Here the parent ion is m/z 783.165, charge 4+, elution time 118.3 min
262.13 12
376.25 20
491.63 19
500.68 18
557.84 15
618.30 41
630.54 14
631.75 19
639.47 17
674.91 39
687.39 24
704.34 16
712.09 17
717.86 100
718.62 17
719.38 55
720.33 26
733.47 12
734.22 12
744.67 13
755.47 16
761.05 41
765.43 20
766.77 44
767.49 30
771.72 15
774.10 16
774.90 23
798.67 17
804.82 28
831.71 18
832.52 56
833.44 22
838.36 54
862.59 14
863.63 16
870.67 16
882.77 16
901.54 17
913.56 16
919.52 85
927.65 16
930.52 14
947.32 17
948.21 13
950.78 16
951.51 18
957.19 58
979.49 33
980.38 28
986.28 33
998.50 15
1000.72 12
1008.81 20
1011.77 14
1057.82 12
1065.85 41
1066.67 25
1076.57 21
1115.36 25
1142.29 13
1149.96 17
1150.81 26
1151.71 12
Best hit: EK[TMT6plex]ETLAVNYEK[TMT6plex]EEEFLTNELSR (very high, 99%)
PTMs: a TMT 6/10/11-plex tag on K2 and a TMT 6/10/11-plex tag on K11; Intensity explained: 57%; Cleavages seen: 16 of 21; Precursor neutral mass: 3128.631 Da
Ion assignments:
262.13 12 y2
376.25 20 n/a
491.63 19 n/a
500.68 18 n/a
557.84 15 b8++
618.30 41 y5
630.54 14 n/a
631.75 19 n/a
639.47 17 b9++
674.91 39 b13+++ or y11-H2O++
687.39 24 n/a
704.34 16 n/a
712.09 17 n/a
717.86 100 b14+++
718.62 17 n/a
719.38 55 y6
720.33 26 y6 13C
733.47 12 n/a
734.22 12 n/a
744.67 13 n/a
755.47 16 n/a
761.05 41 n/a
765.43 20 n/a
766.77 44 b15+++
767.49 30 y17+++
771.72 15 n/a
774.10 16 n/a
774.90 23 n/a
798.67 17 n/a
804.82 28 n/a
831.71 18 n/a
832.52 56 y7
833.44 22 y7 13C
838.36 54 b17+++
862.59 14 y12++
863.63 16 n/a
870.67 16 n/a
882.77 16 b11++
901.54 17 b6
913.56 16 n/a
919.52 85 b19+++
927.65 16 n/a
930.52 14 n/a
947.32 17 b12++
948.21 13 n/a
950.78 16 n/a
951.51 18 n/a
957.19 58 b20+++
979.49 33 y8
980.38 28 n/a
986.28 33 b21+++
998.50 15 n/a
1000.72 12 n/a
1008.81 20 y14++
1011.77 14 b13++
1057.82 12 n/a
1065.85 41 y15++
1066.67 25 n/a
1076.57 21 n/a
1115.36 25 y16++
1142.29 13 n/a
1149.96 17 n/a
1150.81 26 y17++
1151.71 12 n/a

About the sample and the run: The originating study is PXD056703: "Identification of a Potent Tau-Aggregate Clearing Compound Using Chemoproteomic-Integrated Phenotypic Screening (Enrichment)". This one is from Homo sapiens. Chemoproteomic target identification for a tau-aggregate clearing compound: SH-SY5Y cells were treated with photoaffinity/alkyne probe compounds with or without excess competitor compound, and probe-labelled proteins were enriched and quantified by TMT multiplexing. The study aims to find the protein targets (e.g. ER thioredoxin-domain proteins) that mediate tau aggregate clearance. Live SH-SY5Y cells treated with probe (5 µM) ± competitor (25 µM) 30 min; lysis, CuAAC click to biotin-azide, MeOH/CHCl3 precipitation, reduction/alkylation, streptavidin enrichment, on-bead trypsin digestion, TMT labelling, fractionation; Orbitrap Fusion Lumos. Recorded for this sample: strain: SH-SY5Y; material: cell lysate; extract: streptavidin enrichment of probe-labelled proteins. Enzyme: trypsin. Instrument: Orbitrap Fusion Lumos (fragmentation by CID). MS2 resolution: low (0.5 m/z tolerance).